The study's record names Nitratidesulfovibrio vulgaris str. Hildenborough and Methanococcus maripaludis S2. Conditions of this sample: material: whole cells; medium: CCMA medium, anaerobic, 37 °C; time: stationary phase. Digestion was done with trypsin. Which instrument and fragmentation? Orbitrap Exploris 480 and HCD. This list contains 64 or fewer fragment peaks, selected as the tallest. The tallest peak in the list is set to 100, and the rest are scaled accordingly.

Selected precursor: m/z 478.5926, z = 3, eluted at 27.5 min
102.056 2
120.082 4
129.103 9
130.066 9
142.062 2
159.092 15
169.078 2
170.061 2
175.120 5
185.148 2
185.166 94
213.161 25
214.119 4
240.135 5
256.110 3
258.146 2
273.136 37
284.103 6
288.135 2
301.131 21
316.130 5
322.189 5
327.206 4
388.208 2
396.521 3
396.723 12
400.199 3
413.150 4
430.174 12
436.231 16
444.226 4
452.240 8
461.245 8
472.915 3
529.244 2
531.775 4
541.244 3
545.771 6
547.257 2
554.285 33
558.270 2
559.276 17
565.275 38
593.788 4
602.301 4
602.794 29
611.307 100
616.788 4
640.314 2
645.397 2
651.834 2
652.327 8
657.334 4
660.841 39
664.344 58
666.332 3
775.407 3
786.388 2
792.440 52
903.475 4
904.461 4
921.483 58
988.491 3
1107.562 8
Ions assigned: [(175.120, "y1"), (322.189, "y2"), (436.231, "y3"), (565.275, "y4"), (664.344, "y5"), (792.440, "y6"), (396.723, "y6^2"), (921.483, "y7"), (461.245, "y7^2"), (1107.562, "y8"), (554.285, "y8^2"), (611.307, "y9^2"), (660.841, "y10^2"), (213.161, "b2"), (327.206, "b3"), (775.407, "y6-NH3"), (388.208, "y6-NH3^2"), (903.475, "y7-H2O"), (904.461, "y7-NH3"), (452.240, "y7-H2O^2"), (545.771, "y8-NH3^2"), (602.301, "y9-H2O^2"), (602.794, "y9-NH3^2"), (651.834, "y10-H2O^2"), (652.327, "y10-NH3^2"), (185.166, "a2"), (472.915, "parent-NH3^3"), (214.119, "internal-VN"), (240.135, "internal-EK-H2O"), (258.146, "internal-EK"), (273.136, "internal-NW-CO"), (288.135, "internal-WE-CO"), (301.131, "internal-NW"), (316.130, "internal-WE"), (400.199, "internal-VNW"), (430.174, "internal-NWE"), (444.226, "internal-WEK"), (529.244, "internal-VNWE"), (558.270, "internal-NWEK"), (102.056, "immonium E"), (120.082, "immonium F"), (159.092, "immonium W")]
ID: LVNWEKVENFR (99%)
Chemical formula: C66H100N18O18
Monoisotopic mass: 1432.7463 Da
Intensity explained: 89%
Bond coverage: 10 of 10
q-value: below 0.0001
Source protein: Pyruvate:ferredoxin oxidoreductase (poR, Q726T1)
Species: Nitratidesulfovibrio vulgaris
Observed mass: 1432.756 Da
Order not fixed by the main ion series: none